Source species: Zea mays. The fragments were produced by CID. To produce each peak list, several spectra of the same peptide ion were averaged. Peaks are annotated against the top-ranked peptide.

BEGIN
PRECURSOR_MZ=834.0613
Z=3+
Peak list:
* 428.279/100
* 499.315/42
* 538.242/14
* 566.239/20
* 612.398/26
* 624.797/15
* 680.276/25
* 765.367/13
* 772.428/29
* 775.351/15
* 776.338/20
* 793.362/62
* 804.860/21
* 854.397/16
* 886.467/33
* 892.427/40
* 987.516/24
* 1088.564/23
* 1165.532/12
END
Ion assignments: 428.28 = y4, 793.36 = b7, 499.32 = y5, 892.43 = b8, 886.47 = y8, 772.43 = y7, 612.40 = y6, 680.28 = b6, 987.52 = y9, 1088.56 = y10, 804.86 = y15^2, 566.24 = b5, 776.34 = b7-NH3, 854.40 = y16^2, 624.80 = y11^2, 775.35 = b7-H2O, 538.24 = a5, 765.37 = a7, 1165.53 = b11
Proposed sequence: YTSDVNIVSN[Deamidated]ASC[Carbamidomethyl]TTNC[Carbamidomethyl]LAPLAK
Match probability: 0.99
Not ruled out: n/a
Share of listed intensity explained: 100%
Backbone bonds with an ion: 13 of 22
Order not shown by the fragments: Y1-V5, S9-A11, P20-K23